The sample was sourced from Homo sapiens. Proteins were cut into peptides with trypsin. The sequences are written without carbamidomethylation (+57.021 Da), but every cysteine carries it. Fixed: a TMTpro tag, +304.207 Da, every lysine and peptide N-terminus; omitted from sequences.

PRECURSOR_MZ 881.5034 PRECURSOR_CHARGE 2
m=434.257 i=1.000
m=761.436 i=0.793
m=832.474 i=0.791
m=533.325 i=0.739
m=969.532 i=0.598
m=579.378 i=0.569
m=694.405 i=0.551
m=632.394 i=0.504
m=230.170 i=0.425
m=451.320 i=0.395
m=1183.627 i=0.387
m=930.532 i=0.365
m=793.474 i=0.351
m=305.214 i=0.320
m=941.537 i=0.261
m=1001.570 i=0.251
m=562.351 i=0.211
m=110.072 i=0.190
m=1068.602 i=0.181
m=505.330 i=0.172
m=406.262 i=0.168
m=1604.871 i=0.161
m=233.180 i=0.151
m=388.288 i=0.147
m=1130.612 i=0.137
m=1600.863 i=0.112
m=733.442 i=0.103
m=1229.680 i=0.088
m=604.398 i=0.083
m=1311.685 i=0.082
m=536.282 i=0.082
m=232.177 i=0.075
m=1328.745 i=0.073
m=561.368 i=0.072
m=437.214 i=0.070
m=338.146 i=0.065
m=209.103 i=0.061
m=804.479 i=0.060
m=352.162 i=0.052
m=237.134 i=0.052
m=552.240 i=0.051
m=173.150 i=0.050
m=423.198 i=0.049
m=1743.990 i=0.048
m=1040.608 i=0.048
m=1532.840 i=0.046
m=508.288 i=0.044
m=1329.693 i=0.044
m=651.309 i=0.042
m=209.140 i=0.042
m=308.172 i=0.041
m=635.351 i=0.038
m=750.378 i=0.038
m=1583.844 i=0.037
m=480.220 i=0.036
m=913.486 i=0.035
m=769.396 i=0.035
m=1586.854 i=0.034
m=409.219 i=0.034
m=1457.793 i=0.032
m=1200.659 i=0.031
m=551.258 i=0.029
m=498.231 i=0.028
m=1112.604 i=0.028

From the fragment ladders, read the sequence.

The precursor ion (m/z 881.5034, charge 2+) has a neutral mass of 1760.992 Da.

In the y series, reading runs from the C-terminus and begins at water plus a proton (19.018):
y1 451.320: +432.302 = K(+304.21)
y2 579.378: +128.058 = Q
y3 694.405: +115.027 = D
y4 793.474: +99.069 = V
y5 930.532: +137.058 = H
y6 1001.570: +71.038 = A
y7 1130.612: +129.042 = E
y8 1229.680: +99.068 = V
y9 1328.745: +99.065 = V
Interval from the last y ion to the full peptide (MH+): 433.25 = E with the terminal +304.21

b ladder, read from the N-terminal end, beginning with a proton (1.007):
b1 434.257: +433.250 = E with the terminal +304.21
b2 533.325: +99.068 = V
b3 632.394: +99.069 = V
b4 761.436: +129.042 = E
b5 832.474: +71.038 = A
b6 969.532: +137.058 = H
b7 1068.602: +99.070 = V
b8 1183.627: +115.025 = D
b9 1311.685: +128.058 = Q
How far from the last b ion to MH+ minus water? 432.30 = K(+304.21)

It matches EVVEAHVDQK, which is 1760.992 Da by calculation.

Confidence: almost certain
Fragment assignments:
  434.257 b1
  761.436 b4
  832.474 b5
  533.325 b2
  969.532 b6
  579.378 y2
  694.405 y3
  632.394 b3
  451.320 y1
  1183.627 b8
  930.532 y5
  793.474 y4
  305.214 tag ion
  941.537 a6
  1001.570 y6
  562.351 y2-NH3
  110.072 Imm-H
  1068.602 b7
  505.330 a2
  406.262 a1
  1130.612 y7
  733.442 a4
  1229.680 y8
  604.398 a3
  1311.685 b9
  1328.745 y9
  561.368 y2-H2O
  437.214 int VEAH
  338.146 int EAH
  209.103 int AH
  804.479 a5
  352.162 int HVD
  237.134 int HV
  423.198 int AHVD
  1040.608 a7
  209.140 int HV-CO
  308.172 int AHV
  480.220 int HVDQ
  1112.604 y7-H2O